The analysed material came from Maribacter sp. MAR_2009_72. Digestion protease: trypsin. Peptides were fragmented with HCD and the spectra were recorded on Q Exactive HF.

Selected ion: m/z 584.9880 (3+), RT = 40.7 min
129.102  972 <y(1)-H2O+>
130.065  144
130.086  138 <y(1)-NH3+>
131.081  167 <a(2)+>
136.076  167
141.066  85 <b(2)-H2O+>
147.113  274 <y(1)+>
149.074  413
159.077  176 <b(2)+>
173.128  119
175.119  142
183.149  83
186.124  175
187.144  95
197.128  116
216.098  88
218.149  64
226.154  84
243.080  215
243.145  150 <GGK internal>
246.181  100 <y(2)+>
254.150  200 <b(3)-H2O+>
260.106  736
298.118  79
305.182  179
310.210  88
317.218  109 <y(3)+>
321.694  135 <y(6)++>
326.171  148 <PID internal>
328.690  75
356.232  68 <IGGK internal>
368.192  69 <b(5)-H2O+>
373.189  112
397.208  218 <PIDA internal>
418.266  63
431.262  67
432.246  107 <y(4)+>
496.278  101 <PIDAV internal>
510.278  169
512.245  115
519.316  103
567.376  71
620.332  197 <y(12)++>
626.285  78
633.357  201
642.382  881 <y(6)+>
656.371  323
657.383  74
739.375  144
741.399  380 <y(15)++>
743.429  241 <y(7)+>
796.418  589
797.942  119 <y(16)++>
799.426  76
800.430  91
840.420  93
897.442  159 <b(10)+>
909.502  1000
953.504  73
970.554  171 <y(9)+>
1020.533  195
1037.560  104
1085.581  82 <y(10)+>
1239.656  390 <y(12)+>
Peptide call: GTIGGKPGDNLTPIDAVK
Probability: 0.99
Close rivals: none
Modifications: none; Precursor neutral mass: 1751.942 Da
Probably co-isolated: MQLYNTLSAK, charge 2, m/z 584.81; its peaks: y(2)+ 218.149, b(2)+ 260.106, y(3)+ 305.182, b(3)+ 373.189, y(4)+ 418.266, y(5)+ 519.316, y(6)+ 633.357, y(7)+ 796.418, y(8)+ 909.502, y(9)+ 1037.560